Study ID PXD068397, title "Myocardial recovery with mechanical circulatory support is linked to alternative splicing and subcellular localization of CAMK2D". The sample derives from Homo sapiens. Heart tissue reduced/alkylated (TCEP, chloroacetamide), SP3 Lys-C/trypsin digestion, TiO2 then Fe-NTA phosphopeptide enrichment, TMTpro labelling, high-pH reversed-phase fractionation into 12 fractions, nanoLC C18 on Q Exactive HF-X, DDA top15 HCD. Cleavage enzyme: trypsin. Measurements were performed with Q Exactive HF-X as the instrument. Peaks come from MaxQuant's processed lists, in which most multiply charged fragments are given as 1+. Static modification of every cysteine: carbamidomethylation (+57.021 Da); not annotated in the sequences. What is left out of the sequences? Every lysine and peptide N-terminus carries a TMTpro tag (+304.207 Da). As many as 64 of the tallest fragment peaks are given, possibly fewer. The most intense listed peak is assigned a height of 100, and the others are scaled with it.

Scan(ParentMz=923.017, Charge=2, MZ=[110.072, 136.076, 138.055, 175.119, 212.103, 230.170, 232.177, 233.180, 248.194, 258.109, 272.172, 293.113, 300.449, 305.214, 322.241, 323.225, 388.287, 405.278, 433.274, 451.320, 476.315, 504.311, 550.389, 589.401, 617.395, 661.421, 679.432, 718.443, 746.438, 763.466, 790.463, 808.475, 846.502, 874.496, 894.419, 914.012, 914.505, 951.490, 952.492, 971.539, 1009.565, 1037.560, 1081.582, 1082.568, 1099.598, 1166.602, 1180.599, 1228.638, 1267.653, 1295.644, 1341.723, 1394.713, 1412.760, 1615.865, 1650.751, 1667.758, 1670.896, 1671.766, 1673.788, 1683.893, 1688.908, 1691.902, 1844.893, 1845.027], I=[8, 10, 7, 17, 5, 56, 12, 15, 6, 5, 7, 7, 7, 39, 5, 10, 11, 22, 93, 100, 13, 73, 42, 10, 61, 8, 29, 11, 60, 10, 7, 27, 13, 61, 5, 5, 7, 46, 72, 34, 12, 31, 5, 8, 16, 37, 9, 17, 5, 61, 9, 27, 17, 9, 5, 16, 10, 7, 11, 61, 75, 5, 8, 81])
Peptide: QALEQYEEVK, 0.99
Mods: only the fixed ones | Molecular formula: C70[13C]14H135N15[15N]4O26 | Matched intensity: 67% | Measured neutral mass: 1844.019 Da
Fragment annotation: 451.320 y1+ +K, 550.389 y2+ +V, 679.432 y3+ +E, 808.475 y4+ +E, 971.539 y5+ +Y, 1099.598 y6+ +Q, 1228.638 y7+ +E, 1341.723 y8+ +L, 1412.760 y9+ +A, 433.274 b1+ +Q, 504.311 b2+ +A, 617.395 b3+ +L, 746.438 b4+ +E, 874.496 b5+ +Q, 1037.560 b6+ +Y, 1166.602 b7+ +E, 1295.644 b8+ +E, 1394.713 b9+ +V, 661.421 y3-H2O+, 790.463 y4-H2O+, 1081.582 y6-H2O+, 1082.568 y6-NH3+, 405.278 a1+, 476.315 a2+, 589.401 a3+, 718.443 a4+, 846.502 a5+, 1009.565 a6+, 1267.653 a8+, 914.012 p-H2O++, 914.505 p-NH3++, 1845.027 p+, 258.109 EQ internal, 293.113 YE internal, 136.076 immonium Y, 305.214 whole tag